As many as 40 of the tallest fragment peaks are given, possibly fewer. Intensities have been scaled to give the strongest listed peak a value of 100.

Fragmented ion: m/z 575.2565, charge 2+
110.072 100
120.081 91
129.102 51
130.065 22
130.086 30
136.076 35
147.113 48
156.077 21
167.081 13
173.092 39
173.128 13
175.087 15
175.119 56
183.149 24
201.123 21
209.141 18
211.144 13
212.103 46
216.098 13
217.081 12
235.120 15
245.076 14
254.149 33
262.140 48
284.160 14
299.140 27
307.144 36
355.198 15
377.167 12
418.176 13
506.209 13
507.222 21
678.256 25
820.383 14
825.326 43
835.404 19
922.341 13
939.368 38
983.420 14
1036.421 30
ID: LPNFGDEN[Deamidated]DK
Confidence in the match: 99%
Lower-ranked matches: none
Modified residues: deamidation on N8; Calculated monoisotopic mass: 1148.4986 Da; Bonds covered: 8 of 9; Order not fixed by the main ion series: G5-D6
Assigned peaks: 120.081 (imm F), 129.102 (y1-H2O+), 130.086 (y1-NH3+), 147.113 (y1+), 183.149 (a2+), 211.144 (b2+), 262.140 (y2+), 377.167 (y3+), 506.209 (y4+), 678.256 (y6+), 825.326 (y7+), 922.341 (y8-NH3+), 939.368 (y8+), 1036.421 (y9+)

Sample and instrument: Species listed for the study: Spodoptera frugiperda and Trichoplusia ni. Digestion: trypsin. The software merged each recognised isotope cluster into one peak at charge 1.